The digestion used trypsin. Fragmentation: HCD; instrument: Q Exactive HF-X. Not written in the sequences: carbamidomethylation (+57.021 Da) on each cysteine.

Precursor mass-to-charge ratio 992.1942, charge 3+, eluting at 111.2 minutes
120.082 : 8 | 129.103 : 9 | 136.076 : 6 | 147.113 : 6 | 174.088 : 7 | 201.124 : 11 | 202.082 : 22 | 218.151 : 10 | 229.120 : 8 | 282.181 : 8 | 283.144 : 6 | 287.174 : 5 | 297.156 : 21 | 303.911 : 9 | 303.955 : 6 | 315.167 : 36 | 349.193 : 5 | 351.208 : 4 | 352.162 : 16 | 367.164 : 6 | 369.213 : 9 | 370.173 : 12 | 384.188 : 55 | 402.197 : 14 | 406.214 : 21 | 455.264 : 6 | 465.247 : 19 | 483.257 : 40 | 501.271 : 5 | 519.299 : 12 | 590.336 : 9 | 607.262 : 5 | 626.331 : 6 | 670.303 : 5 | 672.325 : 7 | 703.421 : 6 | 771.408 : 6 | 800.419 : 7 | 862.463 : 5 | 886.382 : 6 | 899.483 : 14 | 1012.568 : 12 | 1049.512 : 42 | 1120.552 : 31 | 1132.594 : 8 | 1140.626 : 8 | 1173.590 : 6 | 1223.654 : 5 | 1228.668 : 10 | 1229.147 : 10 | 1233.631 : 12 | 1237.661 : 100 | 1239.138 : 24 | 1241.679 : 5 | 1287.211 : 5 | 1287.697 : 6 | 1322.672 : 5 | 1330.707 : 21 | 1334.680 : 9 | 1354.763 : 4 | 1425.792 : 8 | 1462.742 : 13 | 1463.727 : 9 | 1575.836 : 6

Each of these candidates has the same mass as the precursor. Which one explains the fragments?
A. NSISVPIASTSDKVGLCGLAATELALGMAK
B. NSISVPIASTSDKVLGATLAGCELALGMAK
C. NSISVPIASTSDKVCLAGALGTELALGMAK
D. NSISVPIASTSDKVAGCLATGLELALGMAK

B fits best. Matched b and y ions by option: 16 for A, 21 for B, 16 for C and 16 for D.

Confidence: very high
Fragment matches: [(147.113, "y1"), (218.151, "y2"), (349.193, "y3"), (406.214, "y4"), (519.299, "y5"), (590.336, "y6"), (703.421, "y7"), (1049.512, "y10"), (1120.552, "y11"), (1233.631, "y12"), (1334.680, "y13"), (1462.742, "y15"), (1575.836, "y16"), (1132.594, "y23^2"), (1237.661, "y25^2"), (1287.211, "y26^2"), (1330.707, "y27^2"), (202.082, "b2"), (315.167, "b3"), (402.197, "b4"), (501.271, "b5"), (129.103, "y1-H2O"), (201.124, "y2-NH3"), (1228.668, "y25-H2O^2"), (1229.147, "y25-NH3^2"), (297.156, "b3-H2O"), (384.188, "b4-H2O"), (483.257, "b5-H2O"), (862.463, "b18-H2O^2"), (174.088, "a2"), (287.174, "a3"), (282.181, "int PIA"), (369.213, "int PIAS")]